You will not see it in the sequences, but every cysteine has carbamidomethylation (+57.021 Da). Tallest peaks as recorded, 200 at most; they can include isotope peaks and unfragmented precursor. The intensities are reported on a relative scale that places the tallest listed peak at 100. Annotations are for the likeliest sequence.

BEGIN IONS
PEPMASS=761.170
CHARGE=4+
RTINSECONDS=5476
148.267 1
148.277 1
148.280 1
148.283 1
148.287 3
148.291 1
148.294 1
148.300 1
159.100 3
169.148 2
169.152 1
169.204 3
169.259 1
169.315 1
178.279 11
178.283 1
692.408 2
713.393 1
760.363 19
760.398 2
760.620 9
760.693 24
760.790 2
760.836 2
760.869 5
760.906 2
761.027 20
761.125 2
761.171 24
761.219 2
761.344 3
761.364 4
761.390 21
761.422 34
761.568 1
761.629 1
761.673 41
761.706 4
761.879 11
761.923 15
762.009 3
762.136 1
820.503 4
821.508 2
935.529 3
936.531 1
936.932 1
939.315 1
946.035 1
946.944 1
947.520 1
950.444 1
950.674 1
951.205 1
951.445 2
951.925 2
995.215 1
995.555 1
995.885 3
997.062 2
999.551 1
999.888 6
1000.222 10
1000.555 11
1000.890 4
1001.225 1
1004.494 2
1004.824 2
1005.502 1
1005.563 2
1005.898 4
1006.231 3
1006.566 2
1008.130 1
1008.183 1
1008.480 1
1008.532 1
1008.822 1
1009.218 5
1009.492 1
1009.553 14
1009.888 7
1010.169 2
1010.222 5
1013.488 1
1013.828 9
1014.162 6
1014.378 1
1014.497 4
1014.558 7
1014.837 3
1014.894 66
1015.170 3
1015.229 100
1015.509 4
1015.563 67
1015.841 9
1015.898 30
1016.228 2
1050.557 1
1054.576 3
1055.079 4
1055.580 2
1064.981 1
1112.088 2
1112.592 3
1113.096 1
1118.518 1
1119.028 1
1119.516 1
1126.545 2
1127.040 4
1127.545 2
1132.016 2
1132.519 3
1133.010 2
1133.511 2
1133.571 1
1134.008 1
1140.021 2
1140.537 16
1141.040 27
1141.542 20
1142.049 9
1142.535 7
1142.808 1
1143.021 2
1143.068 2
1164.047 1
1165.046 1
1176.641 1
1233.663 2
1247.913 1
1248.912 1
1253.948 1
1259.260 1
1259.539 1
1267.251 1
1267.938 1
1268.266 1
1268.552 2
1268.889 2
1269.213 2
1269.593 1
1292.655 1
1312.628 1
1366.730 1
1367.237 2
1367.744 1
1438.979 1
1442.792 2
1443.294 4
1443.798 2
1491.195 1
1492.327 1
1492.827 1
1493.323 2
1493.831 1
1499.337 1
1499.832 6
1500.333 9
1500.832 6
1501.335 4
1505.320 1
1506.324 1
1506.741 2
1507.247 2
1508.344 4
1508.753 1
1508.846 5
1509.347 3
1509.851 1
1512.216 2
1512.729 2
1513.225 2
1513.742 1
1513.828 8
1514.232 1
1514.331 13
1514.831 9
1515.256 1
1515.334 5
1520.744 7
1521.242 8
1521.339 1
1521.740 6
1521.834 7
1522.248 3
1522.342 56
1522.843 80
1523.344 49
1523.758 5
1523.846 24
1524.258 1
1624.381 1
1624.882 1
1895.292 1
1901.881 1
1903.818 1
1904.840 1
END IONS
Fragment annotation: 1015.563 [y9] | 159.100 [z1 +R] | 1054.576 [z19^2] | 1112.088 [z20^2 +D] | 1366.730 [z25^2] | 692.408 [c7] | 820.503 [c8 +K] | 935.529 [c9 +D] | 1050.557 [c10 +D] | 1442.792 [c27^2] | 1000.555 [z9+H] | 761.171 [p^4] | 1014.558 [p^3] | 1521.339 [p^2] | 821.508 [c8+i] | 936.531 [c9+i] | 1055.079 [z19^2+i] | 1055.580 [z19^2+2i] | 1112.592 [z20^2+i] | 1113.096 [z20^2+2i] | 1367.237 [z25^2+i] | 1367.744 [z25^2+2i] | 1443.294 [c27^2+i] | 1443.798 [c27^2+2i]
Best candidate: VPPAPVNKDDFVLVQRPGPGLSQEAVRR
Certainty: toss-up, 60%
Also possible: n/a

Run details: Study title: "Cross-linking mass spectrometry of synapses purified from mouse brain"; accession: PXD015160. The sample derives from Mus musculus. Sample details: material: hippocampal synaptosomes; treatment: DSSO cross-linking. Peptides were produced with trypsin as the protease. Fragmentation: ETD; instrument: LTQ Orbitrap.